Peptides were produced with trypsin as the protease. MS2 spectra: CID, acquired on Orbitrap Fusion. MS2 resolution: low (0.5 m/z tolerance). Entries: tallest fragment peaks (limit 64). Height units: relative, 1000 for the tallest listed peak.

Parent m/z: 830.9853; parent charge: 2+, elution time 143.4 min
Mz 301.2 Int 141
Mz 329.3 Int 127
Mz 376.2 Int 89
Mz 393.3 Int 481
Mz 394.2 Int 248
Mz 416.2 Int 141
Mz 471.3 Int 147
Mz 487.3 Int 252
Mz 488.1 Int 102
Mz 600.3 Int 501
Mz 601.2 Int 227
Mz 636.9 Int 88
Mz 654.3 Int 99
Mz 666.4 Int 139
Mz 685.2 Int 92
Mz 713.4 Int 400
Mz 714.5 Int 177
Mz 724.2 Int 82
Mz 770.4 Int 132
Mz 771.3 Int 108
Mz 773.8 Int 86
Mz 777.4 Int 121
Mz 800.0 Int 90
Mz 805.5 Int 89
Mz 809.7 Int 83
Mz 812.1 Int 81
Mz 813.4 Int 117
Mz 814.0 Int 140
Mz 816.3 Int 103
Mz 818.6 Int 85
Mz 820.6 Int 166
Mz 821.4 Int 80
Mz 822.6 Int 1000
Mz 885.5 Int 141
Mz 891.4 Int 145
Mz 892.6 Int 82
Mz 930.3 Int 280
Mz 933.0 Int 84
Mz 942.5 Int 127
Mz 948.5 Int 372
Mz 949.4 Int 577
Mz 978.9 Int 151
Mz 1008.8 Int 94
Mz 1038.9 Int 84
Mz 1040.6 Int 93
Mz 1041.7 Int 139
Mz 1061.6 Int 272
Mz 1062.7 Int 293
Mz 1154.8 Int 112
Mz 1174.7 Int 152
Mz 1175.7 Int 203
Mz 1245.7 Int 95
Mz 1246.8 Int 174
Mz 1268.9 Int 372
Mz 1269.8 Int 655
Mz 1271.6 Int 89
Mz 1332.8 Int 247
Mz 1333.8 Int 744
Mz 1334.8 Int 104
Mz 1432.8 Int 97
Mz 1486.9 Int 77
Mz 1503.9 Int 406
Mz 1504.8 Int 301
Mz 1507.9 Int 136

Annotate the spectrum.
393.3 = y3 | 777.4 = y7 | 891.4 = y8 | 948.5 = y9 | 1061.6 = y10 | 1174.7 = y11 | 1245.7 = y12 | 1332.8 = y13 | 329.3 = b1 | 416.2 = b2 | 487.3 = b3 | 600.3 = b4 | 713.4 = b5 | 770.4 = b6 | 1040.6 = b9 | 1268.9 = b11 | 1486.9 = b13 | 376.2 = y3-17 | 301.2 = a1 | 488.1 = b3 isotope | 601.2 = b4 isotope | 714.5 = b5 isotope

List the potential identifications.
(+229.16)-VSALLGNGVLDAFR (secure, 99%)

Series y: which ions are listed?
y3, y7, y8, y9, y10, y11, y12 and y13.

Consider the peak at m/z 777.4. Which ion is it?
For m/z 777.4, the assignment is y7: the last 7 residues (GVLDAFR), charge 1+.